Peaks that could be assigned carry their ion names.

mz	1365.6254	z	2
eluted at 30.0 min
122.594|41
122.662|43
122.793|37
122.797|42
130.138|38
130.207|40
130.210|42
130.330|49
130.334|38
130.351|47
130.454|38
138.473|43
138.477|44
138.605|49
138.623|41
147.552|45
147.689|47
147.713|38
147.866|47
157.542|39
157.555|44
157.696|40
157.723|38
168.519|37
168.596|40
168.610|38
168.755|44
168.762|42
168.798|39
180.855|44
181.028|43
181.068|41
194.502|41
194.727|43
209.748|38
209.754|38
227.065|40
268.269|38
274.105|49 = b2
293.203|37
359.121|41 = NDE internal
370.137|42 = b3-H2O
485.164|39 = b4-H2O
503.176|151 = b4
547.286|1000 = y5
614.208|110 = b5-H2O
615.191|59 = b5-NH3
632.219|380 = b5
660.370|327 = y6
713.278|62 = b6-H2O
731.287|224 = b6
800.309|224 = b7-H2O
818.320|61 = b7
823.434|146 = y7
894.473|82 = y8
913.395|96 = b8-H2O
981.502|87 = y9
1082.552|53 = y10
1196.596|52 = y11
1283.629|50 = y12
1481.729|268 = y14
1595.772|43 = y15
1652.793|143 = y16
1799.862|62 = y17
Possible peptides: {"[+57.0215]-DTNDEVSLFGNPTSNTSAYLPSSTR": "70%"}

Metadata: Origin (species): Candidatus Kuenenia stuttgartensis. The sample: run type: fraction series; strain: CSTR1; material: cell extract; extract: size exclusion fraction F4 (0.5 mL); fraction: F4. Protein cleavage by trypsin. Recorded with HCD fragmentation (instrument: Orbitrap Fusion).